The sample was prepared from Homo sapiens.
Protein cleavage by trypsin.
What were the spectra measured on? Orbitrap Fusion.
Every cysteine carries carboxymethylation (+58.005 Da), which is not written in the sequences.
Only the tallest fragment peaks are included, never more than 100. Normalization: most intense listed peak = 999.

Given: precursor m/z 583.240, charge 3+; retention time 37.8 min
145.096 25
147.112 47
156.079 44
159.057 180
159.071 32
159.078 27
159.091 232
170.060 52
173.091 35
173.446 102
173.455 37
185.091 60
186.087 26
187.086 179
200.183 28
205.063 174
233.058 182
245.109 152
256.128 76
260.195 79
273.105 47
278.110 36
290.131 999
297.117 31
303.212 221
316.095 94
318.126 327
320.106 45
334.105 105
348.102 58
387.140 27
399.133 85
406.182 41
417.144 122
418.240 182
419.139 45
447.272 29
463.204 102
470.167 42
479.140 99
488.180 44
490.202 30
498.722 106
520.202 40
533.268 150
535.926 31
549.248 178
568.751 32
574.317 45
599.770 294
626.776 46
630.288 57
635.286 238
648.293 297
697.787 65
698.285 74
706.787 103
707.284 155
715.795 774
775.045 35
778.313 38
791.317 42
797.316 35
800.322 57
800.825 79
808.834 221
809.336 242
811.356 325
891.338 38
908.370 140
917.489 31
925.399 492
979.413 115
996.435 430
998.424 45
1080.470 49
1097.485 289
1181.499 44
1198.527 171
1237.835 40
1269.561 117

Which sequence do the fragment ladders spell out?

The neutral mass is 1746.698 Da for the 3+ precursor at m/z 583.240.

Take water plus a proton (19.018) as the start and read the y series from the C-terminus:
y1 147.112: +128.094 = K
y2 303.212: +156.100 = R
y3 418.240: +115.028 = D
y4 533.268: +115.028 = D
y5 648.293: +115.025 = D
y6 811.356: +163.063 = Y
y7 925.399: +114.043 = N
y8 996.435: +71.036 = A
y9 1097.485: +101.050 = T
y10 1198.527: +101.042 = T
y11 1269.561: +71.034 = A
What is left from the last y ion to MH+: 478.14 = an unread stretch

With a proton (1.007) as the starting point, the b ladder from the N-terminus reads:
b2 318.126: +317.119 = a gap (could be C(+58.01) + R, or M + W, in either order)
b3 479.140: +161.014 = C(+58.01)

Together the steps give [317.119]CATTANYDDDRK, with each open stretch written as its mass.

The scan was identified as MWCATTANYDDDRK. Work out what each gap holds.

317.119 = MW (calculated 317.120)
Calculated mass 1746.698 Da; observed 1746.698 Da.

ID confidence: 99%
Ion assignments: int AT-CO 145.096 | y1 147.112 | Imm-W 159.091 | int AT 173.091 | int AN 186.087 | int CA-CO 205.063 | int CA 233.058 | int NY 278.110 | a2 290.131 | y2 303.212 | int CAT-H2O 316.095 | b2 318.126 | int WC-CO 320.106 | int CAT 334.105 | int WC 348.102 | y6^2 406.182 | y3 418.240 | int WCA 419.139 | y7^2 463.204 | b3 479.140 | y8^2 498.722 | y4 533.268 | y9^2 549.248 | y10^2 599.770 | y11-NH3^2 626.776 | y5-H2O 630.288 | y11^2 635.286 | y5 648.293 | y12-H2O^2 706.787 | y12-NH3^2 707.284 | y12^2 715.795 | y13-NH3^2 800.322 | y13-NH3^2 13C 800.825 | y13^2 808.834 | y13^2 13C 809.336 | y6 811.356 | y7-NH3 908.370 | y7 925.399 | y8-NH3 979.413 | y8 996.435 | y9 1097.485 | y10-NH3 1181.499 | y10 1198.527 | y11 1269.561